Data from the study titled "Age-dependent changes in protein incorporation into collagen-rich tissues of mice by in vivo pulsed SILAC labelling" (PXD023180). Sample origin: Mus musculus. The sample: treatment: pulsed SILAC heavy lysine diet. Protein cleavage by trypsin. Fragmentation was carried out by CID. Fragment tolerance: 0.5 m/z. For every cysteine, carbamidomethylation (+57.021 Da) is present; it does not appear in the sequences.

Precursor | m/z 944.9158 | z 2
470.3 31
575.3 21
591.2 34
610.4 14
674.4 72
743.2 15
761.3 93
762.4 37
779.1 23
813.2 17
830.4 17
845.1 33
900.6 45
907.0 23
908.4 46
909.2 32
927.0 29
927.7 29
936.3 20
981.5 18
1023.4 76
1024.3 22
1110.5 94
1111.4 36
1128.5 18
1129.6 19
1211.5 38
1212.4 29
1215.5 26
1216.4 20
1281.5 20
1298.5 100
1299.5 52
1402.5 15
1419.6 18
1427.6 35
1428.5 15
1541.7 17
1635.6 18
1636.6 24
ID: SLFNESTSDFSGM(+15.99)SETK(+6.02)
How sure: secure, 99%
Elemental formula: C72[13C]6H119N19O33S | Theoretical neutral mass: 1887.8140 Da | Intensity explained: 75% | Bond coverage: 12 of 16 | Protein match: Serpin B5 (Serpinb5, P70124) | Residues: 295-311 | Protein's organism: Mus musculus | Observed mass: 1887.817 Da | Order taken from the database: S1-L2, G12-M13, S14-E15, T16-K17
Matched peaks: 470.3 (y4); 591.2 (b5); 674.4 (y6); 761.3 (y7); 762.4 (y7 iso1); 845.1 (y15++); 908.4 (y8); 981.5 (b9); 1023.4 (y9); 1024.3 (y9 iso1); 1110.5 (y10); 1111.4 (y10 iso1); 1128.5 (b10); 1211.5 (y11); 1212.4 (y11 iso1); 1215.5 (b11); 1216.4 (b11 iso1); 1281.5 (y12-NH3); 1298.5 (y12); 1299.5 (y12 iso1); 1402.5 (b13-NH3); 1419.6 (b13); 1427.6 (y13); 1428.5 (y13 iso1); 1541.7 (y14); 1635.6 (b15)